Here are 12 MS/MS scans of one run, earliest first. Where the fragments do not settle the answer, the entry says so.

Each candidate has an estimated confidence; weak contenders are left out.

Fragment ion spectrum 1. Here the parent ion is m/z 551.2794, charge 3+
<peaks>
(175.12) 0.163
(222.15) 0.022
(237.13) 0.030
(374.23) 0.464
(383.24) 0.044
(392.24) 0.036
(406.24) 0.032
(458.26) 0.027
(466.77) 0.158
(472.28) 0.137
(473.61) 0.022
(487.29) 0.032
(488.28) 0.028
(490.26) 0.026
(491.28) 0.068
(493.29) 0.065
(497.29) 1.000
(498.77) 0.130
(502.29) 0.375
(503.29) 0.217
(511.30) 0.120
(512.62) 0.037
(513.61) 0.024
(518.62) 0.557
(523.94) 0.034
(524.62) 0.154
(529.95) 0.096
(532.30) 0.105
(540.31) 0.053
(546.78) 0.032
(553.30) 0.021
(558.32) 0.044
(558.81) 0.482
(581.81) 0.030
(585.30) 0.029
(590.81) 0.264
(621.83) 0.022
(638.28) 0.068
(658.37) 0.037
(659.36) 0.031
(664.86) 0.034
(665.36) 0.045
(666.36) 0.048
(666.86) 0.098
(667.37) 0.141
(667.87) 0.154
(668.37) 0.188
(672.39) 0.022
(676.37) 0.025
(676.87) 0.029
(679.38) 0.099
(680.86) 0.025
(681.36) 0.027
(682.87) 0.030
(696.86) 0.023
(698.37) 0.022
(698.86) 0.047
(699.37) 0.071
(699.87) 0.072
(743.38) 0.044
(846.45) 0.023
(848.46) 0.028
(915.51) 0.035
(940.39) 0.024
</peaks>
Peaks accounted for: y_1 175.12, b_5-98^2 406.24, y_8-64^2 466.77, y_8-17^2 490.26, y_8^2 498.77, precursor-98^3 518.62, precursor-64^3 529.95, b_3-98 558.32, y_10-64^2 558.81, y_10-18^2 581.81, b_8-98^2 585.30, y_10^2 590.81, b_3-18 638.28, y_6-64 679.38, y_6 743.38
Possible sequences: {"(tmtpro)-S(ph)PSPRPNM(ox)PIR": 0.65, "(tmtpro)-SPS(ph)PRPNM(ox)PIR": 0.35}
Localization is not certain.

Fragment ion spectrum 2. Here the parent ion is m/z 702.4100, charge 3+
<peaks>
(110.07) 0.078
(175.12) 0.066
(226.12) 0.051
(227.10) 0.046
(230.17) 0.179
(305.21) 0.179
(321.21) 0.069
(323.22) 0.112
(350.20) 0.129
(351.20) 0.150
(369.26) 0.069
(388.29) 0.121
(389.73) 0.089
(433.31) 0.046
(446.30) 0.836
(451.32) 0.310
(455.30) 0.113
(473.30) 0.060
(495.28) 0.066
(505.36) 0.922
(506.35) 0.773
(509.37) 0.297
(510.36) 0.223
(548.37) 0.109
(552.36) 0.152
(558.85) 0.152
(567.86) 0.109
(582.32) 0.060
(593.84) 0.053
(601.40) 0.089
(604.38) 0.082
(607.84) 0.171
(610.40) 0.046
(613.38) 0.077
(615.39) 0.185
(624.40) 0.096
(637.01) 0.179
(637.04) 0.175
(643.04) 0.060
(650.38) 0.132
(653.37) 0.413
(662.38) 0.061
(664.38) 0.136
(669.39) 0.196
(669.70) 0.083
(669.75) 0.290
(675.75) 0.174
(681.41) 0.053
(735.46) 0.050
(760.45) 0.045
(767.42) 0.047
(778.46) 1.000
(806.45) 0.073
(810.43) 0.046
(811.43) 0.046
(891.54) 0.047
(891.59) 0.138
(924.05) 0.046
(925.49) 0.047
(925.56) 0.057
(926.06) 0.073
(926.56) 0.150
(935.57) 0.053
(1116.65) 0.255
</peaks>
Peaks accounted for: cleaved tag 305.21, b_1^2 369.26, y_4^2 389.73, y_1-18 433.31, b_3-98^2 446.30, y_1 451.32, b_3^2 495.28, y_2 552.36, b_5-98^2 558.85, b_5^2 607.84, b_6-98^2 615.39, b_6^2 664.38, precursor-98^3 669.75, y_3 681.41, y_4-18 760.45, y_4 778.46, y_5 891.54, b_3-98 891.59, y_7 1116.65
Possible sequences: {"(tmtpro)-K(tmtpro)AT(ph)PQIPETK(tmtpro)": 0.99}

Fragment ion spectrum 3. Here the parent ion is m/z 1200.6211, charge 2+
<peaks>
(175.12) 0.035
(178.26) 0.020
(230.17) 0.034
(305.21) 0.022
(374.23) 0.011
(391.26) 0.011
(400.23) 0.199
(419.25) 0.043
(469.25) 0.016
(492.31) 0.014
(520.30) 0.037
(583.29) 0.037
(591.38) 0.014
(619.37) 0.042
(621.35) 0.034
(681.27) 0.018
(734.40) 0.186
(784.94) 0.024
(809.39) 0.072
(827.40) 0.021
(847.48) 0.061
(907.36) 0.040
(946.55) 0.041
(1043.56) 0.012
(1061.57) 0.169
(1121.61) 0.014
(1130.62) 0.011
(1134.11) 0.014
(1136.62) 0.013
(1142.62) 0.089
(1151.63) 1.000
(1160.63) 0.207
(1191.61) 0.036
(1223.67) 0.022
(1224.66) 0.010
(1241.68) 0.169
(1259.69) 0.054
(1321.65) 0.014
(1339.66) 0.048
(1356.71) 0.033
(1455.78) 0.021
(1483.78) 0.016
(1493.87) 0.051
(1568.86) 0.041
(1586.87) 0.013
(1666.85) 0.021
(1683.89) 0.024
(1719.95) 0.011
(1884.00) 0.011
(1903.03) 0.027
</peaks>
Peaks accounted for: y_1 175.12, cleaved tag 305.21, a_1 391.26, y_3 400.23, b_1 419.25, y_4-98 469.25, a_2 492.31, b_2 520.30, y_5-98 583.29, a_3 591.38, b_3 619.37, y_8-98^2 621.35, y_5 681.27, b_4 734.40, y_11-98^2 784.94, y_7-98 809.39, b_5 847.48, y_7 907.36, b_6 946.55, b_7-18 1043.56, b_7 1061.57, precursor-98^2 1151.63, precursor-18^2 1191.61, y_8-98 1241.68, y_8-18 1321.65, y_8 1339.66, y_9-98 1356.71, y_10-98 1455.78, b_8 1493.87, y_11-98 1568.86, y_11 1666.85, y_12-98 1683.89, b_10 1719.95, y_14-98 1884.00, b_12-98 1903.03
Possible sequences: {"(tmtpro)-NTVDIVDK(tmtpro)PENS(ph)PQR": 0.99}

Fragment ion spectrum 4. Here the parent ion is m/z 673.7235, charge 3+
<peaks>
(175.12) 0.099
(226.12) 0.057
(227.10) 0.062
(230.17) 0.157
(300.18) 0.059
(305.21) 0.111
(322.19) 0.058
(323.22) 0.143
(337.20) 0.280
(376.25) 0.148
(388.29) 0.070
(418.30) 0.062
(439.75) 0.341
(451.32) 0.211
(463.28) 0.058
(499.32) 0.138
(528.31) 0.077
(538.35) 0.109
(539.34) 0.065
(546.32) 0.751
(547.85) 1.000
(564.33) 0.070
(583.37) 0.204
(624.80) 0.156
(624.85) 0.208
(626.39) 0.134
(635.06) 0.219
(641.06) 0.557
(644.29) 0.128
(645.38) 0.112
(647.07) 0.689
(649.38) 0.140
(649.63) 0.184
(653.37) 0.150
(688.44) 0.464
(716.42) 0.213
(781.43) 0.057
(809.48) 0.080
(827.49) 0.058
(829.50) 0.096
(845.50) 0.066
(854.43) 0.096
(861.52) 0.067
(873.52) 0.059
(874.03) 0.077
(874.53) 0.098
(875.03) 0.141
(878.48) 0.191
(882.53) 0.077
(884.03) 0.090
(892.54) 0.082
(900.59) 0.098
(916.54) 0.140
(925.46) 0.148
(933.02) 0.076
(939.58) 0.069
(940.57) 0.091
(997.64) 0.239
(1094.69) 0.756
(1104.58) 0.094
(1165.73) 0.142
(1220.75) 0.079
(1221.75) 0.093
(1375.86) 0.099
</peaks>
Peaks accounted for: y_1 175.12, cleaved tag 305.21, b_2 463.28, y_6^2 499.32, y_7-17^2 539.34, b_3-98 546.32, y_7^2 547.85, y_8^2 583.37, precursor-98^3 641.06, b_3 644.29, y_10^2 688.44, b_6-98 827.49, b_5 854.43, y_5 900.59, b_6 925.46, y_6 997.64, y_7 1094.69, y_8 1165.73, y_10 1375.86
Possible sequences: {"(tmtpro)-GTT(ph)PLAPPPK(tmtpro)PVR": 0.98}

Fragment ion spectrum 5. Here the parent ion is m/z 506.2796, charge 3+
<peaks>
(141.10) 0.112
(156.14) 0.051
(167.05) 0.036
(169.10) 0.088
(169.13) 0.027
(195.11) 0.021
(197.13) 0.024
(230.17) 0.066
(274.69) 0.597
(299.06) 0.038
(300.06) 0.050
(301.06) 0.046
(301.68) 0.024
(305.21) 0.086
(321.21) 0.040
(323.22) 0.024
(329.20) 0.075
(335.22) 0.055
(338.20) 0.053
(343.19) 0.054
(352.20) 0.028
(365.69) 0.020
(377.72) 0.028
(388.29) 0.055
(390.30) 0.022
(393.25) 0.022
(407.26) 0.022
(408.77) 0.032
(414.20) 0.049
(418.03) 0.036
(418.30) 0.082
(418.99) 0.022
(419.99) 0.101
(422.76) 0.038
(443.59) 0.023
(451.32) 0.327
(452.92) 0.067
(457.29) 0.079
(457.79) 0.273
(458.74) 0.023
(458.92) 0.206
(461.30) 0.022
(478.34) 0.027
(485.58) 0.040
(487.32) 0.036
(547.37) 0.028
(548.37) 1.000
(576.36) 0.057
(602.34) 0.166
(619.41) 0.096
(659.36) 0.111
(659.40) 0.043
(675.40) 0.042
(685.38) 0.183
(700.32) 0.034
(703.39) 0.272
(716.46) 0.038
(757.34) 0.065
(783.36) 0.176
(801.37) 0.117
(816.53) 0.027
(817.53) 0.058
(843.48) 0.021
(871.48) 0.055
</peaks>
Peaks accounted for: int. PA-28 141.10, int. PA 169.10, y_2^2 274.69, cleaved tag 305.21, a_1 390.30, b_1 418.30, y_1 451.32, b_2-98 487.32, y_2 548.37, b_3-98 602.34, y_3 619.41, b_3 700.32, b_4-98 703.39, y_4 716.46, b_4-18 783.36, b_4 801.37, b_6-98 871.48
Possible sequences: {"(tmtpro)-LS(ph)DTPAPK(tmtpro)": 0.99}

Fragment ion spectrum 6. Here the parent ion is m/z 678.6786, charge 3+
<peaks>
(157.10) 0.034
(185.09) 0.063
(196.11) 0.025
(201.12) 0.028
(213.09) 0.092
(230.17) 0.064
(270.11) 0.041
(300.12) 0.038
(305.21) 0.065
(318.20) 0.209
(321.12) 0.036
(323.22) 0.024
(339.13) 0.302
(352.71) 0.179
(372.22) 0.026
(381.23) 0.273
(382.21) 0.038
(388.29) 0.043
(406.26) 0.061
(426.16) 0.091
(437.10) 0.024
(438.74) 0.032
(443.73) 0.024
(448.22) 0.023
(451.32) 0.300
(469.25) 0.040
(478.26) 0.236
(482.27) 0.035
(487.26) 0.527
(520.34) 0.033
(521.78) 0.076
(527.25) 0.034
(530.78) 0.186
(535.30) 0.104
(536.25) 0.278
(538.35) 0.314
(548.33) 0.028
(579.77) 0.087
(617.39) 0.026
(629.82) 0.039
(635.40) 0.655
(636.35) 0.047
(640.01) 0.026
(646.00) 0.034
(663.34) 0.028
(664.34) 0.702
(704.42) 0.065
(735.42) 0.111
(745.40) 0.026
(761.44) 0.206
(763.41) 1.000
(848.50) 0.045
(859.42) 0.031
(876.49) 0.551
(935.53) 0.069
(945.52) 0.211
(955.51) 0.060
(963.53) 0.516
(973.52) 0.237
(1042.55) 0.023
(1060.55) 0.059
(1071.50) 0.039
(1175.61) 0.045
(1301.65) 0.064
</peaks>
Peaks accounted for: int. SP-28 157.10, int. SP 185.09, int. LS 201.12, int. PD 213.09, int. PDG 270.11, int. SPD 300.12, cleaved tag 305.21, y_3^2 318.20, y_4-98^2 352.71, y_5-98^2 381.23, b_1 406.26, int. PDGS(ph) 437.10, y_6-98^2 438.74, y_1 451.32, y_7-98^2 487.26, y_2-18 520.34, y_7-18^2 527.25, y_8-98^2 530.78, b_2 535.30, y_7^2 536.25, y_2 538.35, y_8^2 579.77, y_3-18 617.39, y_3 635.40, a_3 636.35, b_3 664.34, y_4-98 704.42, a_4 735.42, b_4-18 745.40, y_5-98 761.44, b_4 763.41, a_5 848.50, y_5 859.42, b_5 876.49, a_6 935.53, b_6-18 945.52, b_6 963.53, y_7-98 973.52, y_8-98 1060.55, y_7 1071.50, b_8 1175.61, b_10-98 1301.65
Possible sequences: {"(tmtpro)-TEEVLSPDGS(ph)PSK(tmtpro)": 0.99}

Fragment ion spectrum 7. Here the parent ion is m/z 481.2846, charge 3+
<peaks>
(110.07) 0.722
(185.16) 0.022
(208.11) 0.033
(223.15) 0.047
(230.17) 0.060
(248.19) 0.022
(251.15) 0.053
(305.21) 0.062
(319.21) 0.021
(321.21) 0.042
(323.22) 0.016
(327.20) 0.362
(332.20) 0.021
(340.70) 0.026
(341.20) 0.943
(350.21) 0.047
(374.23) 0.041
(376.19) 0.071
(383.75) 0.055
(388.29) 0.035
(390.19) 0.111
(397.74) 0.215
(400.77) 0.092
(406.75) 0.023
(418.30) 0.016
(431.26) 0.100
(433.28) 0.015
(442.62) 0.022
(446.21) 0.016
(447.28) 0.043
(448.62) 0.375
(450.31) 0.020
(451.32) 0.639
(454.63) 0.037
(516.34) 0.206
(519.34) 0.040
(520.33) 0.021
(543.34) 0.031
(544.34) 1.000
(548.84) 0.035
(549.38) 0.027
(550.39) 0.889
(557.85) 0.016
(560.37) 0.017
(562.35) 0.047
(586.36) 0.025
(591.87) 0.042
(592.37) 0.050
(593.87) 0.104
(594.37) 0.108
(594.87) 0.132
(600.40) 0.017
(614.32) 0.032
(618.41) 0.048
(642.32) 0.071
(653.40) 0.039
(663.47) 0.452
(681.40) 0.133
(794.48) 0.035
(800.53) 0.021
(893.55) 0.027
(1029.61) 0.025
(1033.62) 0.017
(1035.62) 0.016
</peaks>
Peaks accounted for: immonium H 110.07, int. LH-28 223.15, int. LH 251.15, cleaved tag 305.21, b_4-98^2 341.20, b_4^2 390.19, b_5-98^2 397.74, y_4^2 400.77, b_2-98 431.26, b_6-98^2 447.28, precursor-98^3 448.62, y_1 451.32, b_3-98 544.34, y_2 550.39, a_3 614.32, b_3 642.32, y_3 663.47, b_4-98 681.40, b_5-98 794.48, y_4 800.53, b_6-98 893.55
Possible sequences: {"(tmtpro)-S(ph)GLHLVK(tmtpro)": 0.98}

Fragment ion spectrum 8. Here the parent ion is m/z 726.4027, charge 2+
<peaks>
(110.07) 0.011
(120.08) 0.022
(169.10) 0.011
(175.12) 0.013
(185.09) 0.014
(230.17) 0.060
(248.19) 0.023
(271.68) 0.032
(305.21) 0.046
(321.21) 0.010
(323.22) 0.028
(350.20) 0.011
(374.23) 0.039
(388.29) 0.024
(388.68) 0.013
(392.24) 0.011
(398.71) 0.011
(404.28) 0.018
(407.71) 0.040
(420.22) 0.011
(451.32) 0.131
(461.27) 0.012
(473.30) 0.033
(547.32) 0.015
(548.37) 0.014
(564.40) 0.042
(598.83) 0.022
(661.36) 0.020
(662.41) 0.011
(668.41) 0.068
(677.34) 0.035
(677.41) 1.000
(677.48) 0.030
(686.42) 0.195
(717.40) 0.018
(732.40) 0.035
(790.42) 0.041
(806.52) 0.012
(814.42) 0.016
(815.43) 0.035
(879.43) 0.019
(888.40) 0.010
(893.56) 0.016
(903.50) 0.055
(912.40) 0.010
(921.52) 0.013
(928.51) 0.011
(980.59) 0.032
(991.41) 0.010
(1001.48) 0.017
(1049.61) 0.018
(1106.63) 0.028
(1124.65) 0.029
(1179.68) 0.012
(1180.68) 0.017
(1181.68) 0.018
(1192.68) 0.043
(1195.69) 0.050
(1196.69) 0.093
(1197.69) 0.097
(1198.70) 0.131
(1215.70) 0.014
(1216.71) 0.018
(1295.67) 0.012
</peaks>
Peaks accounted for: cleaved tag 305.21, y_1 451.32, b_2-98 461.27, y_2 564.40, b_4-98 677.34, precursor-98^2 677.41, y_3 677.48, precursor-18^2 717.40, b_5-98 790.42, y_4 806.52, b_5 888.40, y_5 893.56, b_6-98 903.50, y_6 980.59, b_6 1001.48
Possible sequences: {"(tmtpro)-S(ph)SSELLK(tmtpro)": 0.60, "(tmtpro)-SS(ph)SELLK(tmtpro)": 0.35}
Localization is not certain.

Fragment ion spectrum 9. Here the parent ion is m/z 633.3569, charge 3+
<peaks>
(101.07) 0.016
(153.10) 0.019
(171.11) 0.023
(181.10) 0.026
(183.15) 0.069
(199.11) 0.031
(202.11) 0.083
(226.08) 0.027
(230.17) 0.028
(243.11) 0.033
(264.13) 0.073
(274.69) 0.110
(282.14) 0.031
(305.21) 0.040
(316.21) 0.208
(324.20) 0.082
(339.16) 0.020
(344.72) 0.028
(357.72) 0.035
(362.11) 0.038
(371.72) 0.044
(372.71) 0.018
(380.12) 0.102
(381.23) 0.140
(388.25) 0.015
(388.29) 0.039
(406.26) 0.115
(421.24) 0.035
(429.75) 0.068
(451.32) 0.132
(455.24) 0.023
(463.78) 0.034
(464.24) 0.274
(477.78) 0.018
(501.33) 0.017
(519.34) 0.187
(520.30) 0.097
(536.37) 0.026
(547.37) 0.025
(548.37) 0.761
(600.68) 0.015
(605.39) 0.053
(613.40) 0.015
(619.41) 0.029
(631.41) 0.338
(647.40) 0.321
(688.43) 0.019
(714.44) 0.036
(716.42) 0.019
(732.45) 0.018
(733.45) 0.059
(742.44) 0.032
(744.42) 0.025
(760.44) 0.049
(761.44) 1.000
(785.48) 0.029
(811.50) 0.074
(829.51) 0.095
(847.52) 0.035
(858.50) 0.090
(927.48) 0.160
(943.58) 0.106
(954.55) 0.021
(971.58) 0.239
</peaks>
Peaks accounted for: immonium Q 101.07, int. PT-28 171.11, int. PT-18 181.10, int. PT 199.11, int. QN 243.11, y_2^2 274.69, cleaved tag 305.21, y_3-98^2 316.21, int. PTT(ph)-18 362.11, int. PTT(ph) 380.12, b_1 406.26, y_1 451.32, y_5-18^2 455.24, y_5^2 464.24, b_2-18 501.33, b_2 519.34, y_2 548.37, a_3 619.41, y_3-98 631.41, b_3 647.40, y_4-98 732.45, a_4 733.45, b_4-17 744.42, b_4 761.44, y_5-98 829.51, b_5 858.50, y_5 927.48, a_6 943.58, b_6-17 954.55, b_6 971.58
Possible sequences: {"(tmtpro)-TLQNPLPTT(ph)PK(tmtpro)": 0.98}

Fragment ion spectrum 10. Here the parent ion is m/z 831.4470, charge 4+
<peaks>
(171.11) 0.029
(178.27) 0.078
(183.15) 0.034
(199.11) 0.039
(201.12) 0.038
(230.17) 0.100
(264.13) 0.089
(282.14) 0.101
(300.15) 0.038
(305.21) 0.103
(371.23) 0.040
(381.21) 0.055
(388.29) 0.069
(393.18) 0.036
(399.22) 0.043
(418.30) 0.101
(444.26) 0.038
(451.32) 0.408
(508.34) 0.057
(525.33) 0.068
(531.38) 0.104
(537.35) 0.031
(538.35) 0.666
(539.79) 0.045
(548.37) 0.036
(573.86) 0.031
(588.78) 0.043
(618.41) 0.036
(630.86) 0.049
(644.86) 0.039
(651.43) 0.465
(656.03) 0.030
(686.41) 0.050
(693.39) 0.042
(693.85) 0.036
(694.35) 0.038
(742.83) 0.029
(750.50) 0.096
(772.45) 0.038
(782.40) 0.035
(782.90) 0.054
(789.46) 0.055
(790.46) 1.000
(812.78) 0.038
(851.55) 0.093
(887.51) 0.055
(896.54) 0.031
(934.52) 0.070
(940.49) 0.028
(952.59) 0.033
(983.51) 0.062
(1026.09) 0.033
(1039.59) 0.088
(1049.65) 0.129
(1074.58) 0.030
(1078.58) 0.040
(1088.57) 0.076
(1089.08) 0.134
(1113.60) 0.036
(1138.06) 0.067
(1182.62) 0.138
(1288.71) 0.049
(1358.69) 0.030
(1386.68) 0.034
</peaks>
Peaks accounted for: int. PT-28 171.11, int. PT 199.11, int. LS 201.12, int. PTT-18 282.14, int. PTT 300.15, cleaved tag 305.21, int. PTTV 399.22, b_1 418.30, y_1 451.32, y_7^2 525.33, b_2 531.38, y_2 538.35, b_3 618.41, y_3 651.43, y_4 750.50, b_5-18 772.45, b_5 790.46, y_5 851.55, b_6 887.51, b_12-17^2 940.49, y_6 952.59, b_13-98^2 983.51, y_7 1049.65, b_15-98^2 1088.57, b_15-98^2 isotope 1089.08, b_8 1113.60, b_9-98 1182.62
Possible sequences: {"(tmtpro)-LLSGDPPES(ph)PSK(tmtpro)S(ph)PLPTTVLSK(tmtpro)": 0.70, "(tmtpro)-LLSGDPPES(ph)PS(ph)K(tmtpro)SPLPTTVLSK(tmtpro)": 0.20, "(tmtpro)-LLSGDPPESPS(ph)K(tmtpro)S(ph)PLPTTVLSK(tmtpro)": 0.05}
Localization is not certain.

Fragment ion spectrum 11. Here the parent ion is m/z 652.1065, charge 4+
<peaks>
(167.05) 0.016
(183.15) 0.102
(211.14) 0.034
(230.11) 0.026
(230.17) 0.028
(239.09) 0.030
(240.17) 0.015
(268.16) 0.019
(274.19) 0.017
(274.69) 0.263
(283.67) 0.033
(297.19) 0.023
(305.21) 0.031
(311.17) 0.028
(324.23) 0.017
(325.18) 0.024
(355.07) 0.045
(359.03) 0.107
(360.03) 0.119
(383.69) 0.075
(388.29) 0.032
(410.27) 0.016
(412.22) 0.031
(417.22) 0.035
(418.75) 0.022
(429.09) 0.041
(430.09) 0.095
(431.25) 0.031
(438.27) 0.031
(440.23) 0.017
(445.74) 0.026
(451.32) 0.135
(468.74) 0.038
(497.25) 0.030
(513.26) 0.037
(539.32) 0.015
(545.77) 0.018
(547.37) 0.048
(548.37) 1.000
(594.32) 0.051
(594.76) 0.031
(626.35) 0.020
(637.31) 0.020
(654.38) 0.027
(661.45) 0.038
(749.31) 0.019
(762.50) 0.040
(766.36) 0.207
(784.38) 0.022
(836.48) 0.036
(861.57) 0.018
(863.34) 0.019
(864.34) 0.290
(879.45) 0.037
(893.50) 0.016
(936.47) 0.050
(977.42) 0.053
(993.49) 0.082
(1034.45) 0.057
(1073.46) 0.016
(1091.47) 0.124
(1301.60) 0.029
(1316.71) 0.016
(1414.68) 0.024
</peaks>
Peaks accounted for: int. PI-28 183.15, int. PI 211.14, int. TQ 230.11, int. GPI 268.16, y_2^2 274.69, cleaved tag 305.21, int. PII 324.23, int. LGGP 325.18, b_2-98 431.25, y_1 451.32, y_2 548.37, b_3-98 594.32, int. PIITTQ 654.38, y_3 661.45, b_4 749.31, y_4 762.50, b_5-98 766.36, y_5 861.57, b_5 864.34, b_6-98 879.45, b_7-98 936.47, b_6 977.42, b_8-98 993.49, b_7 1034.45, b_8-18 1073.46, b_8 1091.47, b_10 1301.60, b_11-98 1316.71, b_11 1414.68
Possible sequences: {"(tmtpro)-GS(ph)YGDLGGPIITTQVTIPK(tmtpro)": 0.98}

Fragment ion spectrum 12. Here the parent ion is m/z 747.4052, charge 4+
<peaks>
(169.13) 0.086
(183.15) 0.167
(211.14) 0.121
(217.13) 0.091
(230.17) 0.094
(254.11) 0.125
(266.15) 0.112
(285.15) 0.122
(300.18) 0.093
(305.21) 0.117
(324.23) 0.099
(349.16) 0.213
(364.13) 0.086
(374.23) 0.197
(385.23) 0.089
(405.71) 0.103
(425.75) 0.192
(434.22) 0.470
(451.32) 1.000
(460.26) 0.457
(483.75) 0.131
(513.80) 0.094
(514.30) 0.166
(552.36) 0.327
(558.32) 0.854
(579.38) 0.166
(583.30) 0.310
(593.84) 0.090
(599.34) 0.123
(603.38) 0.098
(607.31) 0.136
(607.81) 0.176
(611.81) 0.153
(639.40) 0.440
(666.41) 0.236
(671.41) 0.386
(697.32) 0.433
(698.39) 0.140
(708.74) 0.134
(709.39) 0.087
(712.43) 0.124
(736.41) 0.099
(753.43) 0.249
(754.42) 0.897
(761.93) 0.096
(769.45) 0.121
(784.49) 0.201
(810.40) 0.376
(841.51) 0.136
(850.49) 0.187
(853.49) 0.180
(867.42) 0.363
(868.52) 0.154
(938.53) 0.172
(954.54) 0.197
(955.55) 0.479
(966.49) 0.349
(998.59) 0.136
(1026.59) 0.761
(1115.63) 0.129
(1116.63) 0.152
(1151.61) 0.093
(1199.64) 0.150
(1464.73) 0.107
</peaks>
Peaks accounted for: int. PI-28 183.15, int. PI 211.14, int. GVQ 285.15, cleaved tag 305.21, int. PIL 324.23, y_1 451.32, y_2 552.36, b_3-98 599.34, y_3 639.40, b_3 697.32, b_4-98 712.43, y_4-18 736.41, y_4 754.42, y_12^2 761.93, b_5-98 769.45, b_4 810.40, y_5 853.49, b_5 867.42, b_6-98 868.52, y_6 954.54, b_6 966.49, y_9 1199.64, b_11 1464.73
Possible sequences: {"(tmtpro)-S(ph)PQLGVQAGLEPILSSATVDSTK(tmtpro)": 0.99}

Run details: Phosphoproteomics runs (pSer/pThr/pTyr) of TMT-labelled multiplexed samples, acquired in several TMT batches, each fractionated before LC-MS. Recorded for this sample: fraction: 5. Proteolysis was carried out with trypsin. The data were collected using HCD fragmentation.